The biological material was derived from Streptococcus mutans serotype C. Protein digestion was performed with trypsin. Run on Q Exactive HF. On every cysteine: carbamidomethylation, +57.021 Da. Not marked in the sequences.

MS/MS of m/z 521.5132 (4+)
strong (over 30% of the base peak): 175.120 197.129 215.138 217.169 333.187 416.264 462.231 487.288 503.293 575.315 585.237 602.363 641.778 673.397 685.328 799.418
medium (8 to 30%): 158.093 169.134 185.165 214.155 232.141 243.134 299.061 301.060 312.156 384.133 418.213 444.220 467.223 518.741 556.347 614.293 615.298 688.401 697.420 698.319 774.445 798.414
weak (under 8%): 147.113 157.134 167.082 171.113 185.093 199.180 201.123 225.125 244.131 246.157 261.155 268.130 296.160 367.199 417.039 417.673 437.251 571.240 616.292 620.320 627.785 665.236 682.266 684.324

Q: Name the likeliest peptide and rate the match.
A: {"DMHKFEDHELIILETGR": 0.99}

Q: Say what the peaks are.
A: 158.093 is y(1)-NH3 | 175.120 is y(1) | 232.141 is y(2) | 333.187 is y(3) | 384.133 is b(3) | 444.220 is y(4)-H2O | 462.231 is y(4) | 575.315 is y(5) | 585.237 is b(9)^2+ | 641.778 is b(10)^2+ | 688.401 is y(6) | 698.319 is b(11)^2+
Apparently also in the isolation window: QIAAAMTTTAVSGLAR, 3+, precursor 521.28. Ions: 246.157 is y(2) | 416.264 is y(4) | 503.293 is y(5) | 602.363 is y(6) | 673.397 is y(7) | 774.445 is y(8)